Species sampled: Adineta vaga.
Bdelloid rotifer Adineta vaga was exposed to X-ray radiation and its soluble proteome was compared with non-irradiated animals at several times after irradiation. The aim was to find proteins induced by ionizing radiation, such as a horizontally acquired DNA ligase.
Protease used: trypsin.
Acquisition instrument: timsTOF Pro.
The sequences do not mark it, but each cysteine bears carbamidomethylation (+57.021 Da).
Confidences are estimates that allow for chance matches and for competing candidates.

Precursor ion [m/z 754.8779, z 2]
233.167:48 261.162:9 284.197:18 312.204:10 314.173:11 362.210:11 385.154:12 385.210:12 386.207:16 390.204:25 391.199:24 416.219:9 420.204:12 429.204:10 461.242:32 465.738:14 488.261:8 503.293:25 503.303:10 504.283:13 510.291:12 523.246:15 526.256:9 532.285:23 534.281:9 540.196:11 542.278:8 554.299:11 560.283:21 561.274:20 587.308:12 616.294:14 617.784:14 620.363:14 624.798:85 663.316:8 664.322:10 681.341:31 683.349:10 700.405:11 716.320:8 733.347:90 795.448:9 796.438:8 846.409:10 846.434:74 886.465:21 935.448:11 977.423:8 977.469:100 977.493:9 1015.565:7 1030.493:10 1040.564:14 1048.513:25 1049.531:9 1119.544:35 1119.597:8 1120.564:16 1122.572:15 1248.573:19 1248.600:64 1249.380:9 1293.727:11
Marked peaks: {"a2": 233.167, "b2": 261.162, "IEA internal": 314.173, "a3": 362.210, "IEAA internal": 385.210, "b3": 390.204, "b4": 461.242, "y4": 503.293, "a5": 504.283, "b5": 532.285, "y10²⁺": 560.283, "y11-NH3²⁺": 616.294, "y11²⁺": 624.798, "b6": 663.316, "y12²⁺": 681.341, "y6-NH3": 716.320, "y6": 733.347, "y7": 846.434, "y8": 977.469, "y9-H2O": 1030.493, "y9": 1048.513, "y10": 1119.544, "y11": 1248.600}
Top hit: FIEAAMIDDKAER
Chance of being right: 99%
Modified residues: none | Chemical formula: C65H105N17O22S | Calculated monoisotopic mass: 1507.7341 Da | Precursor error: +4.7 ppm | Intensity explained: 61% | Cleavages seen: 8 of 12 | Observed mass: 1507.741 Da | Order taken from the database: K10-R13